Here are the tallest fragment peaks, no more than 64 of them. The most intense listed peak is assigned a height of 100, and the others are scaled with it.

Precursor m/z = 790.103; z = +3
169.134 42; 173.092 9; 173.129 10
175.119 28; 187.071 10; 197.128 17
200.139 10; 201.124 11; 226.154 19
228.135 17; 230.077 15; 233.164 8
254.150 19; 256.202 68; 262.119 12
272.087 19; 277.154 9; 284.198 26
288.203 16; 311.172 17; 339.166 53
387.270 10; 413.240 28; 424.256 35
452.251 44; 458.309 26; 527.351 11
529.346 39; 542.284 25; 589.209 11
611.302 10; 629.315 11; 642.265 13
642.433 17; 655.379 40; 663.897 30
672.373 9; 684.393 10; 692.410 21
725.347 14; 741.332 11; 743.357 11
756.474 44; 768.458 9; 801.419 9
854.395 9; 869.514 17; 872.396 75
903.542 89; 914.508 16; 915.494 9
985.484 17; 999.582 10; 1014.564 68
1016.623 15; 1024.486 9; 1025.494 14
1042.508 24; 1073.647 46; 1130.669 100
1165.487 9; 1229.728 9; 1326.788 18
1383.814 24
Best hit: [+57.0215]-LIEESNELGPVGGIFNLAAVLR (low)
Annotated peaks: 169.134 -> internal PV-CO, 175.119 -> y1, 197.128 -> internal PV, 200.139 -> internal NL-CO, 228.135 -> internal NL, 254.150 -> internal GPV, 256.202 -> a2, 262.119 -> internal FN, 284.198 -> b2, 288.203 -> y2, 311.172 -> internal GPVG, 387.270 -> y3, 413.240 -> b3, 424.256 -> internal PVGGI, 458.309 -> y4, 529.346 -> y5, 542.284 -> b4, 611.302 -> b5-H2O, 629.315 -> b5, 642.433 -> y6, 655.379 -> y13-NH3²⁺, 663.897 -> y13²⁺, 692.410 -> y14²⁺, 725.347 -> b6-H2O, 743.357 -> b6, 756.474 -> y7, 854.395 -> b7-H2O, 872.396 -> b7, 903.542 -> y8, 985.484 -> b8, 1016.623 -> y9, 1024.486 -> b9-H2O, 1042.508 -> b9, 1073.647 -> y10, 1130.669 -> y11, 1229.728 -> y12, 1326.788 -> y13, 1383.814 -> y14

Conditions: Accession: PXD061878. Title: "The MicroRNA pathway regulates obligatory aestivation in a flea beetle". In terms of species, the sample is from Psylliodes chrysocephalus. The sample: material: whole body, adult females (pool of 4). Proteolytic enzyme: trypsin. Peptides were fragmented with HCD and the spectra were recorded on Q Exactive.